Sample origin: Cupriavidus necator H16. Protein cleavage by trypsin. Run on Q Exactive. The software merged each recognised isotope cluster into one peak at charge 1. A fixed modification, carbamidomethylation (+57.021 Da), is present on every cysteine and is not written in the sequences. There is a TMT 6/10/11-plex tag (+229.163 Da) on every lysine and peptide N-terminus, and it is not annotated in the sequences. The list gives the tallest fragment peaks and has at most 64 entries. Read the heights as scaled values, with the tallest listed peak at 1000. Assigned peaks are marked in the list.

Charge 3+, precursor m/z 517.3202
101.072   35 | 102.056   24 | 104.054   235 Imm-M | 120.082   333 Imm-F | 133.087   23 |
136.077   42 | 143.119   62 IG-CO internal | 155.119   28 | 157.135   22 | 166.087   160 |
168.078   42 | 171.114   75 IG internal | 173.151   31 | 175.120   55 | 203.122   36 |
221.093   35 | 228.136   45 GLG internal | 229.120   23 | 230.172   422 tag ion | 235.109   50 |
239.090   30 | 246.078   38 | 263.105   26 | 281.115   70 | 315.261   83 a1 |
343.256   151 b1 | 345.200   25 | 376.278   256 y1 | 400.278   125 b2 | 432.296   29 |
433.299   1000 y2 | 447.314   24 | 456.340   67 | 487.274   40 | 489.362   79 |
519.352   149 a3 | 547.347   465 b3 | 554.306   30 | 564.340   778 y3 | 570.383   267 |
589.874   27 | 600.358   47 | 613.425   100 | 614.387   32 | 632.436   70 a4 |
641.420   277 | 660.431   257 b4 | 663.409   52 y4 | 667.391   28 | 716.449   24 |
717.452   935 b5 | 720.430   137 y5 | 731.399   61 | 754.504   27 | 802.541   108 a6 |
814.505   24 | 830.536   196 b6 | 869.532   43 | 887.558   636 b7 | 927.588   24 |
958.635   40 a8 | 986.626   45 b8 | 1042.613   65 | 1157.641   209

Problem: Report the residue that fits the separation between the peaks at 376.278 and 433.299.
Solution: A difference of 57.021 is observed; it matches glycine (G), residue mass 57.021.

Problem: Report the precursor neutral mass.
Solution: 1548.939 Da, calculated as (m/z − 1.00728) × 3.

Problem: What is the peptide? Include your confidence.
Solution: IGFIGLGVMGK [0.90]

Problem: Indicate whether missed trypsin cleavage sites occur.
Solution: Missed sites: 0.

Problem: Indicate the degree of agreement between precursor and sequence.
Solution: The calculated m/z equals 517.3229; accordingly, the error equals -5.1 ppm.

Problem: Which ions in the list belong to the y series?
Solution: y1, y2, y3, y4 and y5.